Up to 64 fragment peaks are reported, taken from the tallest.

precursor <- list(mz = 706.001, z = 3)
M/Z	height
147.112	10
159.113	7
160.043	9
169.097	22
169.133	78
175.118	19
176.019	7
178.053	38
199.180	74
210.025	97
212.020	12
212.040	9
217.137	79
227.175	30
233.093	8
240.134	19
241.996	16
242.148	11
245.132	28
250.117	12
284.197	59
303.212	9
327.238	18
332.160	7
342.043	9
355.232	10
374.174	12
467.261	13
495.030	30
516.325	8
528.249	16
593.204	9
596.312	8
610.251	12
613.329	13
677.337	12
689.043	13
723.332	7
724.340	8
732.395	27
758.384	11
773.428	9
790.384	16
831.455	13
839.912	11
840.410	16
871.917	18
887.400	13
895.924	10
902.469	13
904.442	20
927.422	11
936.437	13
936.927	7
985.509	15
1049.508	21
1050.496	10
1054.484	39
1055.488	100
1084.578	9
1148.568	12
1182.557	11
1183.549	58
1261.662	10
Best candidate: LMEYGNM(ox)LVM(ox)EQENVKR [99%]
PTMs: oxidation on M7 and oxidation on M10
Calculated mass: 2114.9799 Da
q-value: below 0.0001
Observed mass: 2114.981 Da
Residues whose order the peaks leave open: L1-M2, G5-M7, Q12-E13, N14-V15
Ion assignments:
175.118: y1
217.137: a2
245.132: b2
303.212: y2
374.174: b3
516.325: y4
758.384: y13-CH4SO^2
773.428: y6
790.384: y13^2
839.912: y14-CH4SO^2
840.410: y14-CH4SO^2+i
871.917: y14^2
902.469: y7
904.442: y15-CH4SO^2
927.422: y15-H2O^2
936.437: y15^2
985.509: y8-CH4SO
1049.508: y8
1084.578: y9-CH4SO
1148.568: y9
1261.662: y10

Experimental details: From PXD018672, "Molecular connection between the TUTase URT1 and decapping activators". organism=Arabidopsis thaliana. Protease for the digest: trypsin.